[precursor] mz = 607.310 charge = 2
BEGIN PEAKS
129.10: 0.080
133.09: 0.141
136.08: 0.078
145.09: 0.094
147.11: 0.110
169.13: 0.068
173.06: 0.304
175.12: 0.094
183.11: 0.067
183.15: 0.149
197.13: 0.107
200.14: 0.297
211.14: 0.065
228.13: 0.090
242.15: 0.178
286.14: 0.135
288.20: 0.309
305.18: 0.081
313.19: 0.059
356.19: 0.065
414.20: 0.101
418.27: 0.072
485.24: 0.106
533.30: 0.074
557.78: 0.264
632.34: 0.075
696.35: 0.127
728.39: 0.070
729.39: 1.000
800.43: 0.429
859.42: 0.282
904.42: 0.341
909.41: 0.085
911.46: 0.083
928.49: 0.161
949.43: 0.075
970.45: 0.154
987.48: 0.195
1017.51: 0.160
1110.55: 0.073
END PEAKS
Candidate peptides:
- (+43.01)-EIQAPASADIR [almost certain]
Mods: carbamylation on the N-terminus
Molecular formula: C50H84N16O19
Calculated mass: 1212.6099 Da
Source protein: U3 small nucleolar RNA-interacting protein 2 (RRP9, O43818)
Position in protein: 130-140
Observed mass: 1212.605 Da
Stretches of unproven order: A6-D9
Explained peaks: 173.06 is b1; 175.12 is y1; 242.15 is int IQ; 286.14 is b2; 288.20 is y2; 313.19 is int IQA; 356.19 is y7-H2O^2+; 414.20 is b3; 485.24 is b4; 632.34 is y6; 729.39 is y7; 800.43 is y8; 911.46 is y9-NH3; 928.49 is y9

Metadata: Sampled organism(s): Homo sapiens. Recorded for this sample: run type: fraction series; strain: HEK293; material: cells; fraction: 03. Protease used: trypsin. Fragmented using HCD.